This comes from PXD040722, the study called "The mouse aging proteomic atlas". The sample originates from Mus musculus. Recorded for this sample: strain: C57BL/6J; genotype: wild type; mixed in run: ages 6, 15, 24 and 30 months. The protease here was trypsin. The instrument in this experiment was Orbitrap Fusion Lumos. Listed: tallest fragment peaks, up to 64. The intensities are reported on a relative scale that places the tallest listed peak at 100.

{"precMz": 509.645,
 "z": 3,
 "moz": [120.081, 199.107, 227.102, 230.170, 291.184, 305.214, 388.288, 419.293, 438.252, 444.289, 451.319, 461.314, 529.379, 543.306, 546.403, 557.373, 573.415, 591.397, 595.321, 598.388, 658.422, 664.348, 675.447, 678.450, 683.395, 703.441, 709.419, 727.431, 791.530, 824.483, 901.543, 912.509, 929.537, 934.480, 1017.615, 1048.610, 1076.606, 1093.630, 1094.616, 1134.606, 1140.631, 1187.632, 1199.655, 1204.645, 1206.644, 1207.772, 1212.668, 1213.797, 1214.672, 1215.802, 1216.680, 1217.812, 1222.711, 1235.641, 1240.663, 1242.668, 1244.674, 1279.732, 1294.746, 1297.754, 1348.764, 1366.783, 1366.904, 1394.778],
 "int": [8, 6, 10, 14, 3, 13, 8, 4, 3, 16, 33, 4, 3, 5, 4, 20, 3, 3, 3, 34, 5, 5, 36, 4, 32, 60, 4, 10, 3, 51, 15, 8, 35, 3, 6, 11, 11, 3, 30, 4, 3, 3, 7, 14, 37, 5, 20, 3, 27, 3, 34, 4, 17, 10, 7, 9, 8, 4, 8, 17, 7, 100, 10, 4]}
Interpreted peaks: 120.081 imm. F, 291.184 y2-NH3++, 305.214 cleaved tag, 451.319 y1, 461.314 b1, 546.403 a2, 557.373 b2-NH3, 598.388 y2, 675.447 a3, 703.441 b3, 709.419 y3-H2O, 727.431 y3, 824.483 y4, 901.543 a5, 912.509 b5-NH3, 929.537 b5, 1048.610 a6, 1076.606 b6
Assignment: [TMTpro]-RLEPEFK[TMTpro]
Confidence: 0.99
Not ruled out: n/a
Matched intensity: 40%
Protein: Antiviral innate immune response receptor RIG-I (Rigi, Q6Q899)
Organism: Mus musculus
Residues the ladder does not order: L2-E3